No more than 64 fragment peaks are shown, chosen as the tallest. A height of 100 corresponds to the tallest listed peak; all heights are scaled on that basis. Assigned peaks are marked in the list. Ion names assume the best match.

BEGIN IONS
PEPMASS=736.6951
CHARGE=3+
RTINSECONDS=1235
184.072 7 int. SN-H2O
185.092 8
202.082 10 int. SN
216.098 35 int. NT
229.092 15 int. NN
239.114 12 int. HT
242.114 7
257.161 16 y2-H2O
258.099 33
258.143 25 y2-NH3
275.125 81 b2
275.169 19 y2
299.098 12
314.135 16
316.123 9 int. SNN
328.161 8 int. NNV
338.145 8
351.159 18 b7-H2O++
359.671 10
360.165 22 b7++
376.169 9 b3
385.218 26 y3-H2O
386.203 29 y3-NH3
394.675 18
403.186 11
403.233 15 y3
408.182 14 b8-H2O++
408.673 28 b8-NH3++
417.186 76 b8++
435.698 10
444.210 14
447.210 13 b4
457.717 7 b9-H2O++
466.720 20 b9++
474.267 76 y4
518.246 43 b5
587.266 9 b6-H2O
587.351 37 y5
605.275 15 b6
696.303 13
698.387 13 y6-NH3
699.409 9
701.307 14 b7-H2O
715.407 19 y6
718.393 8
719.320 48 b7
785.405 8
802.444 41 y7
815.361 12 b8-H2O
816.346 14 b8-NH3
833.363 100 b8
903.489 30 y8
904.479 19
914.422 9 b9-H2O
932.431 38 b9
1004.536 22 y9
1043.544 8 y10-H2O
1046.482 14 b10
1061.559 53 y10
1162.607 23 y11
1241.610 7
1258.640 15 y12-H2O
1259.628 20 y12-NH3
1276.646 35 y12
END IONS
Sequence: HHTAASNNVNTGTTSQIAQQK
Probability correct: 99%
Molecular formula: C89H146N32O34 | Precursor mass error: -2.0 ppm | Backbone bonds with an ion: 18 of 20 | Measured neutral mass: 2207.063 Da

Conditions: organism=Saccharomyces cerevisiae. Experimental condition: material: purified Dot1p protein (gel band). The protease used was trypsin. Measurements were performed with Q Exactive HF as the instrument.